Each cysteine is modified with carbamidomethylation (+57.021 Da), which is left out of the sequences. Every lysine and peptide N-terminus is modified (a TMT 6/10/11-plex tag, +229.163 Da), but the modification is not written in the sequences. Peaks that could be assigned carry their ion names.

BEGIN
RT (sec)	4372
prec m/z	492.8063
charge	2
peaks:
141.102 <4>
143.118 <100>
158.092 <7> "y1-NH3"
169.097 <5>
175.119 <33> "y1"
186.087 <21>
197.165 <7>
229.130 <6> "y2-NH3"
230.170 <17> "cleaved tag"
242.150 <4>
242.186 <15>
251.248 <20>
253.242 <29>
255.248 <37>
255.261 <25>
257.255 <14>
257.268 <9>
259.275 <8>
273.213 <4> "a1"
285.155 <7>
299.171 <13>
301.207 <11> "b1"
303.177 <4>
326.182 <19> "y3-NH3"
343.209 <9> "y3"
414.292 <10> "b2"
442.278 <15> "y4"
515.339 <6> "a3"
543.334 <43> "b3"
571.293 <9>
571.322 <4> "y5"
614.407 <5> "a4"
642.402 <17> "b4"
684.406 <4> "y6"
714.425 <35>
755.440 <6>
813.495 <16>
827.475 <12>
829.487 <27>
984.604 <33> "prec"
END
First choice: AIEVPAR (0.98)
Modified residues: only the fixed ones; Chemical formula: C41[13C]4H78N11[15N]O12; Bonds covered: 5 of 6; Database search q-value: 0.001; Measured neutral mass: 983.598 Da; Order taken from the database: P5-A6

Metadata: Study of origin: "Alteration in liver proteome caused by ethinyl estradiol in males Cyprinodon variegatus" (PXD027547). This one is from Cyprinodon variegatus. Sample conditions: run type: fraction series; material: liver; sex: male; TMT mix: 5 ethinyl estradiol 100 ng/L pools and 5 solvent control (DMSO) pools; time: 7 days exposure. The sample was digested using trypsin. Tandem mass spectra were obtained on LTQ Orbitrap Elite.